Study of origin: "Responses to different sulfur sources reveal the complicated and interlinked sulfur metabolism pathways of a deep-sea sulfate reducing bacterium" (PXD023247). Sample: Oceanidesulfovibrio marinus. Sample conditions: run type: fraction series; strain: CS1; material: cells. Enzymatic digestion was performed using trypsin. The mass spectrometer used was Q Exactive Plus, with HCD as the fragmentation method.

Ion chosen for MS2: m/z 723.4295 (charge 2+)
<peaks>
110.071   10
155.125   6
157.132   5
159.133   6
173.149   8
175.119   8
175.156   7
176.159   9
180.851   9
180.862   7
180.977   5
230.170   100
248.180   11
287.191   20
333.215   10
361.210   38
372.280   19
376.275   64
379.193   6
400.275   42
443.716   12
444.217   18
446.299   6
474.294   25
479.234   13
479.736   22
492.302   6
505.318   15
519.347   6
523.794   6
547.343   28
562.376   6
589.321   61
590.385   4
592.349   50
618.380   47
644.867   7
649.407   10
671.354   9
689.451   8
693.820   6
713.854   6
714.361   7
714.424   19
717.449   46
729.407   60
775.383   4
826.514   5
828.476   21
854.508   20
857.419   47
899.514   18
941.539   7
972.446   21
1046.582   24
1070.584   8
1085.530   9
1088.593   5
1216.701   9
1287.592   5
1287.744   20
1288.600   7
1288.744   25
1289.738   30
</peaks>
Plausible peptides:
1. [TMT6plex]-GIFAVHSEK[TMT6plex]: secure, 99%
Modifications: a TMT 6/10/11-plex tag on the N-terminus and a TMT 6/10/11-plex tag on K9; Molecular formula: C61[13C]8H110N14[15N]2O17; Matched intensity: 55%; Bond coverage: 8 of 8; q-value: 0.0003; Residues the ladder does not order: none
What each peak is: 110.071 H immonium, 230.170 intact tag, 287.191 b1, 372.280 a2, 376.275 y1, 400.275 b2, 505.318 y2, 519.347 a3, 523.794 y7^2+, 547.343 b3, 590.385 a4, 592.349 y3, 618.380 b4, 689.451 a5, 714.424 precursor-H2O^2+, 717.449 b5, 729.407 y4, 826.514 a6, 828.476 y5, 854.508 b6, 899.514 y6, 941.539 b7, 1046.582 y7, 1070.584 b8